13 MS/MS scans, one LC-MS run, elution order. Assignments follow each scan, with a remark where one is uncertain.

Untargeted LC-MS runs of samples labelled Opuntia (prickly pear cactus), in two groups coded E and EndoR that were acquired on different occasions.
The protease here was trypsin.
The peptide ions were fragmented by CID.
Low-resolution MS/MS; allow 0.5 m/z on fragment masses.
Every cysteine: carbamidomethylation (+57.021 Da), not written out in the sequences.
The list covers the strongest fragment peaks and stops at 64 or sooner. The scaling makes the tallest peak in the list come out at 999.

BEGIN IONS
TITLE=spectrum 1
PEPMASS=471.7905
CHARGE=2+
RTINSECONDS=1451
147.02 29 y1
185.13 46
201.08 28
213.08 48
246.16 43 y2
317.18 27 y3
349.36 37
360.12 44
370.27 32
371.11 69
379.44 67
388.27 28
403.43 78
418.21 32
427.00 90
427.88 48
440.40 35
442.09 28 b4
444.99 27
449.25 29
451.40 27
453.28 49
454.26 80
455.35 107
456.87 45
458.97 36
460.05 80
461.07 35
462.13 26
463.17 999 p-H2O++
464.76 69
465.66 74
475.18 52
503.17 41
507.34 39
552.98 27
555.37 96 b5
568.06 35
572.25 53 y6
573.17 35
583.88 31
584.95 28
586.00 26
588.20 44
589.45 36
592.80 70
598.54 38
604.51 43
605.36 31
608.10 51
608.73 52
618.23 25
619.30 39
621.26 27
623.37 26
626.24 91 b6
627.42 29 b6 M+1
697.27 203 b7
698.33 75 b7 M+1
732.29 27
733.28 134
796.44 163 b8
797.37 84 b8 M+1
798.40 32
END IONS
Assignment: RVDALAAVK (0.80)

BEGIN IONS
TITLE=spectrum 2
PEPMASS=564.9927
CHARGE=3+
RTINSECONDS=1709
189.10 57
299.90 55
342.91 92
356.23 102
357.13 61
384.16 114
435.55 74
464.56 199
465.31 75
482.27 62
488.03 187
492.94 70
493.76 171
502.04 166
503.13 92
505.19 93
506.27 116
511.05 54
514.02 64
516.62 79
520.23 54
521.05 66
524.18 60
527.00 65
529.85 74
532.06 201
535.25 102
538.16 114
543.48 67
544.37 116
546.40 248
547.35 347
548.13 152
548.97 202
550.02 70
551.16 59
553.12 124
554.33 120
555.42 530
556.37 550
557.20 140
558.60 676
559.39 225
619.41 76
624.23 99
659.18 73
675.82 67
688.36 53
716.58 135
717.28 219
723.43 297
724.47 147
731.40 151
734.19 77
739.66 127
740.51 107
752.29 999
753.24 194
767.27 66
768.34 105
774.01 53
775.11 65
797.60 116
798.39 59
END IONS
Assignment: no confident match

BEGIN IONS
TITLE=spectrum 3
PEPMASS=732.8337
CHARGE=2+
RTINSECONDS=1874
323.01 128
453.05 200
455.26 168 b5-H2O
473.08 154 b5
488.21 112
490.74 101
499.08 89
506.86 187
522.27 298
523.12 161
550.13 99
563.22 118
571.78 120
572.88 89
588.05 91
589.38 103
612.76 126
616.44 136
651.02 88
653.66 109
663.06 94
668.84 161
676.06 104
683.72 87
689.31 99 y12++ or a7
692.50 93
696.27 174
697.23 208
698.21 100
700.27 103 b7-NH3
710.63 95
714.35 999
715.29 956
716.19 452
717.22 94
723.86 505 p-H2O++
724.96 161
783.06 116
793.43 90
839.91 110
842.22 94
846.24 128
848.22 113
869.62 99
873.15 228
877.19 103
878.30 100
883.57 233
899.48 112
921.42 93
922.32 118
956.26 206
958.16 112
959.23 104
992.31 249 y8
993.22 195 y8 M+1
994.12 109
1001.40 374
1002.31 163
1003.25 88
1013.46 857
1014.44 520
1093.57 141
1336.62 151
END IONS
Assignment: SAQSVDEWTGEQK (0.55)

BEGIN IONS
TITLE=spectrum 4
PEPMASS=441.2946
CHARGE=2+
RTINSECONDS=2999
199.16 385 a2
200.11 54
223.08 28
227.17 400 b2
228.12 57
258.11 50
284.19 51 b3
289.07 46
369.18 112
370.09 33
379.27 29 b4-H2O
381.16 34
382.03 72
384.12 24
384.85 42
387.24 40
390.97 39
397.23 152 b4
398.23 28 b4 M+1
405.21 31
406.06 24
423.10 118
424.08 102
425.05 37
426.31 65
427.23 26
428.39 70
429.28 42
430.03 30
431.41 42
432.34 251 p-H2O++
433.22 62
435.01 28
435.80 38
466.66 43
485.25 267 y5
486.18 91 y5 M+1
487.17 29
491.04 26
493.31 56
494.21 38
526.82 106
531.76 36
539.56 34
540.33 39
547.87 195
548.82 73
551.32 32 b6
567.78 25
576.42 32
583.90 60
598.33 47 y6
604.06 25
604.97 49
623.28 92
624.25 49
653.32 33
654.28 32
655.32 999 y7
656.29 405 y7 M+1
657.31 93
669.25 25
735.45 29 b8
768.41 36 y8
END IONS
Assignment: LLGIGPALK (0.95)

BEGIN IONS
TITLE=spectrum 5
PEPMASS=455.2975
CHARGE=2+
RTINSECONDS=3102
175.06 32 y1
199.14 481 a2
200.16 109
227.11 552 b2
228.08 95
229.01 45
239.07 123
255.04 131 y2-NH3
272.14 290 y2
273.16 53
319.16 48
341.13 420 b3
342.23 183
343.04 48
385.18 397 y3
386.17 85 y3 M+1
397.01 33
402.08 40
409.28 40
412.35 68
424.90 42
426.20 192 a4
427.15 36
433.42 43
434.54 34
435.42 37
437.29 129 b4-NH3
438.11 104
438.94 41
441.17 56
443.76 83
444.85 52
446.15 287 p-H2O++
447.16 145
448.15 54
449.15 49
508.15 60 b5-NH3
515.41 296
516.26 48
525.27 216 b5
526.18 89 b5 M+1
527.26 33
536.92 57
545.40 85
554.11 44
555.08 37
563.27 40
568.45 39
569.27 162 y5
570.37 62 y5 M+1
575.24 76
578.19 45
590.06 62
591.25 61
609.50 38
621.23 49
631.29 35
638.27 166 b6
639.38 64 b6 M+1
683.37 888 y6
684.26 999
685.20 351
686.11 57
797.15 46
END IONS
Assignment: LINLALPR (0.45); alternatively ILNLALPR (0.45)

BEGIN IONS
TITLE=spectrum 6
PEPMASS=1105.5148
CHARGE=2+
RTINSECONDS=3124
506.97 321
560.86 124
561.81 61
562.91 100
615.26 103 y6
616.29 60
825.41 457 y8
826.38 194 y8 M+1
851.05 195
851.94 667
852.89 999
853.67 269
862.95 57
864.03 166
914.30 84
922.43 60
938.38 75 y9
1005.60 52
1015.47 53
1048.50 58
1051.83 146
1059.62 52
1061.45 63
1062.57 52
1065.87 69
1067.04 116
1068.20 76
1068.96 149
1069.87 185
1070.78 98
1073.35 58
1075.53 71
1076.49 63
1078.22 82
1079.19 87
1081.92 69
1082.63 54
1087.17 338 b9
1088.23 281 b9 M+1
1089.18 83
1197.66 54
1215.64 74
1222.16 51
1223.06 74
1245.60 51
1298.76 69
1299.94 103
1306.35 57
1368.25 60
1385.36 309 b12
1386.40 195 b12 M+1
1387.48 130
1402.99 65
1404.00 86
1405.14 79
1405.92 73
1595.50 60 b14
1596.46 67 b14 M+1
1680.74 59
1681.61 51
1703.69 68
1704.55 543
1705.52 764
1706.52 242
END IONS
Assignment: HMIEDDCADNAIPLPNVTGK (0.55)

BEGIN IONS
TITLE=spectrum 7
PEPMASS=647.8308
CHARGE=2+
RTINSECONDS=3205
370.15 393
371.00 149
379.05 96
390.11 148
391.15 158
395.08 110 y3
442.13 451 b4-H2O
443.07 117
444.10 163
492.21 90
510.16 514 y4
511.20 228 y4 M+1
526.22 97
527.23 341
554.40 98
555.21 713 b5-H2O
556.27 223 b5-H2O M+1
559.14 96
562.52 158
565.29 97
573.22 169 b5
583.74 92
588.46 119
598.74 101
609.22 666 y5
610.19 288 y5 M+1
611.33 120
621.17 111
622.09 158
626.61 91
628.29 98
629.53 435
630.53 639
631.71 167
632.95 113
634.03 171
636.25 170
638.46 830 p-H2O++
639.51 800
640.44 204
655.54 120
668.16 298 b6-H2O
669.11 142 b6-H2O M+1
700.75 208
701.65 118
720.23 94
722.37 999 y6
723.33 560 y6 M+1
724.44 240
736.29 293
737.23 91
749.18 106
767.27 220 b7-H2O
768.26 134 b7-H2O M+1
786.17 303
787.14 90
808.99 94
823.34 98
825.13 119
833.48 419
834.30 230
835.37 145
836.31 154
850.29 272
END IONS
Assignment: ENTDIIVDTFK (0.98)

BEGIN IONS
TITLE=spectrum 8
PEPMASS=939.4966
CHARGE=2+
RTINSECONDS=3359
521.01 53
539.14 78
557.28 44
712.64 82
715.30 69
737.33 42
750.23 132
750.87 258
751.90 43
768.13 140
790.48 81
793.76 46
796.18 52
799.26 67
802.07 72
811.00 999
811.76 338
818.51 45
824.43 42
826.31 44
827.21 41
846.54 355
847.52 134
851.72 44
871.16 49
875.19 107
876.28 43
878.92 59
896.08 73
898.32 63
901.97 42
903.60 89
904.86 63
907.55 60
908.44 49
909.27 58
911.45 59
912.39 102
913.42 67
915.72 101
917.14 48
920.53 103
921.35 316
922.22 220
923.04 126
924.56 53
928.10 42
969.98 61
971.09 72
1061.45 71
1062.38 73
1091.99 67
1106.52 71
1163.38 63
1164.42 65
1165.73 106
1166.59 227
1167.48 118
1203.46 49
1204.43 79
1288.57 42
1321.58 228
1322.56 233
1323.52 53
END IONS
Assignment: no peptide assigned

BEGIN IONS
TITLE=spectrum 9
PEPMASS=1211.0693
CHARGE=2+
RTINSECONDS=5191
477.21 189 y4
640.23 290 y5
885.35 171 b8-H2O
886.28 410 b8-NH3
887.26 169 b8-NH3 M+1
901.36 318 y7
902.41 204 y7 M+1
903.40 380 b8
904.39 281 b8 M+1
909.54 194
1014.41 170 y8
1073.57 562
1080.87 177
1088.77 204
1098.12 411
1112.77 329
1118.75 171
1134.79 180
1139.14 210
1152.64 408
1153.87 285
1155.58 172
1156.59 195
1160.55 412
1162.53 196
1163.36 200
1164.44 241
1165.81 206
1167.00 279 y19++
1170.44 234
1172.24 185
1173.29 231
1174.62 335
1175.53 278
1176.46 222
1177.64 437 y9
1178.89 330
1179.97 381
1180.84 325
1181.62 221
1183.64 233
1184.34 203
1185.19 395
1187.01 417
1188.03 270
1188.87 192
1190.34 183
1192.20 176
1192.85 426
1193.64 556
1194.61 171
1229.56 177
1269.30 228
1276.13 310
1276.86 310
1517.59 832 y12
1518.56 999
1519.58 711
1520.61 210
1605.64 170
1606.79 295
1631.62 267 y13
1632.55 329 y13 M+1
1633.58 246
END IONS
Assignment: SMQLTDLNPQDYLNFYCLGK isolated at M+1 (0.90)

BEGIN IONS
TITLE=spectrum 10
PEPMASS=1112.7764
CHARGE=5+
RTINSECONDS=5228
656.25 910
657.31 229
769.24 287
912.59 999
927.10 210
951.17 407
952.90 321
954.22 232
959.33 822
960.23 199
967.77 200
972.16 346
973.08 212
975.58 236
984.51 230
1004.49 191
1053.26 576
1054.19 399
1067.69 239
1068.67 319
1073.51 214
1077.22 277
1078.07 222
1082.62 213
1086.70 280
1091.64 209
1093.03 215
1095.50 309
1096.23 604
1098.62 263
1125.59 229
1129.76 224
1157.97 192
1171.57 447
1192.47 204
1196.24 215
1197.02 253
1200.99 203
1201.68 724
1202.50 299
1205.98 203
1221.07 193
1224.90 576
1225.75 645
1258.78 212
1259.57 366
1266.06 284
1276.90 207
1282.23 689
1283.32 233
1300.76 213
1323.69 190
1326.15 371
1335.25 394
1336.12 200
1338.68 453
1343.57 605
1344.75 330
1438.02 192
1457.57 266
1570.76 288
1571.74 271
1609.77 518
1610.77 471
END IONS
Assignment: no reliable match

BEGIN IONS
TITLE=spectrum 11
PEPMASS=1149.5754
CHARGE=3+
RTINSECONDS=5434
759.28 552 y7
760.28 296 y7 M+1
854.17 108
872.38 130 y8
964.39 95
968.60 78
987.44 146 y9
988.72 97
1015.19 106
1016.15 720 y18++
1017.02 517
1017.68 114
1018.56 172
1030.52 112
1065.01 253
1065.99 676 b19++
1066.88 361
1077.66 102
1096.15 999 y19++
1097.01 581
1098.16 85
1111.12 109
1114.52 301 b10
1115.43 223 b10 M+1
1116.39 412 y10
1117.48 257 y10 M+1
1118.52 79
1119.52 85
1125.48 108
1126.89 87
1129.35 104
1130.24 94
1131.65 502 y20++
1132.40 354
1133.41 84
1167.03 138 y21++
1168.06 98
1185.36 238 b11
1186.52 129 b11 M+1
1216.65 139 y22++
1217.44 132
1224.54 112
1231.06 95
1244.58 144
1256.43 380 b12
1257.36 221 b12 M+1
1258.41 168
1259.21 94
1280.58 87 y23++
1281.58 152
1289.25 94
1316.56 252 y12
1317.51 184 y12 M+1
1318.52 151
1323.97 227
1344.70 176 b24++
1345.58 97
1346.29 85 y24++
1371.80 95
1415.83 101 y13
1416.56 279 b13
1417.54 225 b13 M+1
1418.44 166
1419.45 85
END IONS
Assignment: ELVDDLAMQVAACPQVQYVSIEDIPESIVSK (0.90)

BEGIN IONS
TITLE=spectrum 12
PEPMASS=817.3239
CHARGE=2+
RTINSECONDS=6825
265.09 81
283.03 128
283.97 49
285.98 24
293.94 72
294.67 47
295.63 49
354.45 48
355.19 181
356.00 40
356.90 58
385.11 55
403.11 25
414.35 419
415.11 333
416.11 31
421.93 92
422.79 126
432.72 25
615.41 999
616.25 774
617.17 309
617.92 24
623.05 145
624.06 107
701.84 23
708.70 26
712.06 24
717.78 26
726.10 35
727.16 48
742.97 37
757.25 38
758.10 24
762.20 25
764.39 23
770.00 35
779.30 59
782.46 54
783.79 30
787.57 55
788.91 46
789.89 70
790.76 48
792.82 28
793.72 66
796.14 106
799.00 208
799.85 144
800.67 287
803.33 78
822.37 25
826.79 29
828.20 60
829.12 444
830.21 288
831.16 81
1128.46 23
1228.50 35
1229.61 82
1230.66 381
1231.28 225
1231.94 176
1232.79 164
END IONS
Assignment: no reliable match

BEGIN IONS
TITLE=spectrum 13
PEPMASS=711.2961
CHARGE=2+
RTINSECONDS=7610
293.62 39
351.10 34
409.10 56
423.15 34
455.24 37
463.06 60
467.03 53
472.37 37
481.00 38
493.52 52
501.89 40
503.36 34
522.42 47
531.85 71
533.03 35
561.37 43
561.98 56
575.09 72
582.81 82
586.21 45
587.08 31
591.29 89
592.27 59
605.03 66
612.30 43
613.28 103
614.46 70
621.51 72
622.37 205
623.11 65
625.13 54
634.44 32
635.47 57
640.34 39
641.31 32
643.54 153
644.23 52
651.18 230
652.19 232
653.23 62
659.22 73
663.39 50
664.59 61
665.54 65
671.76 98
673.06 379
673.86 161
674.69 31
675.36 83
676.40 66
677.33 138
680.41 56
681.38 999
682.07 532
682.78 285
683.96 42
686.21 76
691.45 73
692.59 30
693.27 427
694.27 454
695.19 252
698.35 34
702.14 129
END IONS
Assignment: unknown